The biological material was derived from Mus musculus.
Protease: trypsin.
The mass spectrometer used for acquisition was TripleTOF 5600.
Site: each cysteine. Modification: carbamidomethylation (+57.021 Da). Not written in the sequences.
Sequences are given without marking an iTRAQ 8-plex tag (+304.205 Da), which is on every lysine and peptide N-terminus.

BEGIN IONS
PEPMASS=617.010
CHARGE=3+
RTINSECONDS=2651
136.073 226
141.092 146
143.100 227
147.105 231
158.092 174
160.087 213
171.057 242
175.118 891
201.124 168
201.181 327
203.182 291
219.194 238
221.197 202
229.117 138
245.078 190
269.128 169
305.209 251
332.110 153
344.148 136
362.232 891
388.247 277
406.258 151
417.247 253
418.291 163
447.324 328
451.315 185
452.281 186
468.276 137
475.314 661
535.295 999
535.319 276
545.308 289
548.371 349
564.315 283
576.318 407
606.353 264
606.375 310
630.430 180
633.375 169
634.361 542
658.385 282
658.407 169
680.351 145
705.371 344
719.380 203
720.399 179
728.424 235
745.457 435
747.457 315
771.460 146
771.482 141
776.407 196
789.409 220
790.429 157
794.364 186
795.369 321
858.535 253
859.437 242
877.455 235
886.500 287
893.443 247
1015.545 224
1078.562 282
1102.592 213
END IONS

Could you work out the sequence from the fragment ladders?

The 3+ precursor ion, m/z 617.010, has neutral mass 1848.008 Da.

The y series is read from the C-terminus and starts from water plus a proton (19.018):
y1 175.118: +156.100 = R
y3 417.247: +242.129 = maybe E + L/I; order not shown
y4 545.308: +128.061 = Q
y5 658.385: +113.077 = L/I
y6 771.482: +113.097 = L/I
y7 886.500: +115.018 = D
y8 1015.545: +129.045 = E
y9 1102.592: +87.047 = S
The gap from the last y ion to the whole peptide (MH+) is 746.42, which corresponds to residues not identified by this step

b series from the N-terminal end, starting value H+ (1.007):
b1 406.258: +405.251 = T with the terminal +304.21
b2 535.295: +129.037 = E
b3 634.361: +99.066 = V
b4 747.457: +113.096 = L/I
b? 1078.562: +331.105 = residues not identified by this step

That gives TEVLSEDLLQ<242.129>R; these steps do not settle the rest. L stands for leucine or isoleucine, which have the same mass.

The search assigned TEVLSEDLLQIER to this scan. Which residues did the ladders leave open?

IE accounts for the 242.129 gap (calc. 242.127).
Its calculated mass is 1848.015 Da, and the precursor gives 1848.008.

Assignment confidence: secure, 99%
Annotation:
y1-17	158.09
y1	175.12
int SED	332.11
b1	406.26
y3	417.25
b2	535.30
y4	545.31
a3	606.38
b3	634.36
y5	658.39
b4	747.46
y6	771.48
y7	886.50
y8	1015.55
b7	1078.56
y9	1102.59